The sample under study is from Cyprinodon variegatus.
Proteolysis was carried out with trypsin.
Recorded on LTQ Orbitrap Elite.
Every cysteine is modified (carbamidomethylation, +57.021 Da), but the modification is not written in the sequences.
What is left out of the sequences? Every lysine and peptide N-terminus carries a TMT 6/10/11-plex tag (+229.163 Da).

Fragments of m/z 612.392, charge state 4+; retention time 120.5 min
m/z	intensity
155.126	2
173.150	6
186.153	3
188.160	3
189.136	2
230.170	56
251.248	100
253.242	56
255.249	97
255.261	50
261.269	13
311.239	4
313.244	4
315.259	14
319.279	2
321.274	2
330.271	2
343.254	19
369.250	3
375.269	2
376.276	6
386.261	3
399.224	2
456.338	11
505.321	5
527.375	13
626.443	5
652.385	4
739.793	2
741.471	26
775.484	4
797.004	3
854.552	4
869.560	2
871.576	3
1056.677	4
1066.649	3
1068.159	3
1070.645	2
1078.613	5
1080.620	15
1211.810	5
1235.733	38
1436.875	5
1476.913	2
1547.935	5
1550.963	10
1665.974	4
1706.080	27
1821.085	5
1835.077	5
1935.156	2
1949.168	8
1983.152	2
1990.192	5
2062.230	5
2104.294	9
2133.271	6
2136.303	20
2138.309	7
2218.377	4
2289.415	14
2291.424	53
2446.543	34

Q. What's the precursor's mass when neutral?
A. 2445.539 Da, the result of (m/z minus 1.00728) times 4.

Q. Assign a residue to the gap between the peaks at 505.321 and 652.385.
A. Spacing 147.064 -> phenylalanine (F), residue mass 147.068.

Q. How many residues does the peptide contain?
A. It has 13 residues.

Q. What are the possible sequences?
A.
  IIAVDIKPEKFEK - 99%

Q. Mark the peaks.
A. y(1) = 376.276; y(2) = 505.321; y(3) = 652.385; y(6) = 1235.733; y(7) 2+ = 797.004; y(8) = 1706.080; y(12) = 2104.294; b(1) = 343.254; b(2) = 456.338; b(3) = 527.375; b(4) = 626.443; b(5) = 741.471; b(6) = 854.552; b(7) = 1211.810; a(1) = 315.259; precursor = 2446.543; int(IAVD) = 399.224; intact tag = 230.170

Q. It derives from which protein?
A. Alcohol dehydrogenase 1 (A0A3Q2D7Y6), residues 221 to 233; number of other genes with the same peptide: 1.

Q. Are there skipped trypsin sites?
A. Cleavage was missed after K10, for a total of 1.

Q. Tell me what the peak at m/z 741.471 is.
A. m/z 741.471, ion b(5), the first 5 residues (IIAVD), charge 1+.

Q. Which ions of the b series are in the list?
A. b1, b2, b3, b4, b5, b6 and b7.